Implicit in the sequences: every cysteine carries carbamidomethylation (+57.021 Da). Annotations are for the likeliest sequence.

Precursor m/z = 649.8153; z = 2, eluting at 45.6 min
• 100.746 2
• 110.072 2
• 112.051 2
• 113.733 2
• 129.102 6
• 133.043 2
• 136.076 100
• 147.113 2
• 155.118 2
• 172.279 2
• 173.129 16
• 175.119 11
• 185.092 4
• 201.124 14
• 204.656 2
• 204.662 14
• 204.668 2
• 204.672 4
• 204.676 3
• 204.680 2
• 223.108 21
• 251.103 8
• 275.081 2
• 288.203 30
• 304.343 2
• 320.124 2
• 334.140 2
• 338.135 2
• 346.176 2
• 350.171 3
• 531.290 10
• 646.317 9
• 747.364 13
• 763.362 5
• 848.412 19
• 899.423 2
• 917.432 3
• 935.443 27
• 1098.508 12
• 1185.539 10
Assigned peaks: 175.119 y_1 +R, 288.203 y_2 +L, 531.290 y_4 +QD, 646.317 y_5 +D, 747.364 y_6 +T, 848.412 y_7 +T, 935.443 y_8 +S, 1098.508 y_9 +Y, 1185.539 y_10 +S, 201.124 b_2 +LS, 917.432 y_8-H2O, 346.176 b_3-H2O, 173.129 a_2, 223.108 int(SY-CO), 251.103 int(SY), 320.124 int(SYS-H2O), 338.135 int(SYS), 136.076 Imm-Y
Proposed peptide: LSYSTTDQDLR (confidence 0.99)
Modifications: none
Chemical formula: C54H87N15O22
Theoretical neutral mass: 1297.6150 Da
Mass error: +0.8 ppm
Share of listed intensity explained: 82%
Termini: one end was not made by the enzyme
Order not shown by the fragments: Q8-D9

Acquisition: Enzyme used for proteolysis: trypsin. Instrument = Q Exactive.